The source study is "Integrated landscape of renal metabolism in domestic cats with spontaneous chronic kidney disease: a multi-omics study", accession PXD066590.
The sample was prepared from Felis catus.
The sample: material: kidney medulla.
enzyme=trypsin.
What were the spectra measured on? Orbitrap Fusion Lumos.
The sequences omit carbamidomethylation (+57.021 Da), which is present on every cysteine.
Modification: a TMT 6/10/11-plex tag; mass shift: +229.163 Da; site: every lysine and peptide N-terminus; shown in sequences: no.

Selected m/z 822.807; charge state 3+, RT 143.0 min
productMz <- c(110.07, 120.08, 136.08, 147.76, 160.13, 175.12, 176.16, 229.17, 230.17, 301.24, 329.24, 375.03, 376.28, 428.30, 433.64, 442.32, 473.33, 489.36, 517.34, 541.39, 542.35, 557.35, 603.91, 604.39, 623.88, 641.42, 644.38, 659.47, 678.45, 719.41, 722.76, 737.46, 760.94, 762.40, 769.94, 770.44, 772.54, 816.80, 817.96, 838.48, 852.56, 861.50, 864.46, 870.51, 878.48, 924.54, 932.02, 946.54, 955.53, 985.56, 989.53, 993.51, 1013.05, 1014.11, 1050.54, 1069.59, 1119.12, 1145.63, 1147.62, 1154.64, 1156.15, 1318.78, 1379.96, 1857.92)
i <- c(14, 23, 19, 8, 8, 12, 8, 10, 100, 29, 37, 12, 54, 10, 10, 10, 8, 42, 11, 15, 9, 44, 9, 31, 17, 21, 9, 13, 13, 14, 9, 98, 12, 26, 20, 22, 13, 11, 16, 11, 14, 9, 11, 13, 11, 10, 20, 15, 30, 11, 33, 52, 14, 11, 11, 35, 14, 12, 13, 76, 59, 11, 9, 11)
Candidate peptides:
#1 VLN[Deamidated]SFSDGLKNIDDLK [very strong, 99%]
Modified residues: deamidation on N3
Calculated monoisotopic mass: 2465.3986 Da
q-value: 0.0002
Fragment assignments: 376.28 y1 +K; 489.36 y2 +L; 604.39 y3 +D; 719.41 y4 +D; 946.54 y6 +NI; 737.46 y9 2+ +GLK; 838.48 y11 2+ +SD; 955.53 y13 2+ +SF; 1013.05 y14 2+ +N[Deamidated]; 1069.59 y15 2+ +L; 329.24 b1 +V; 442.32 b2 +L; 557.35 b3 +N[Deamidated]; 644.38 b4 +S; 878.48 b6 +FS; 993.51 b7 +D; 1050.54 b8 +G; 760.94 b10 2+ +LK; 817.96 b11 2+ +N; 932.02 b13 2+ +ID; 989.53 b14 2+ +D; 301.24 a1; 816.80 precursor-H2O 3+; 120.08 Imm-F; 230.17 whole tag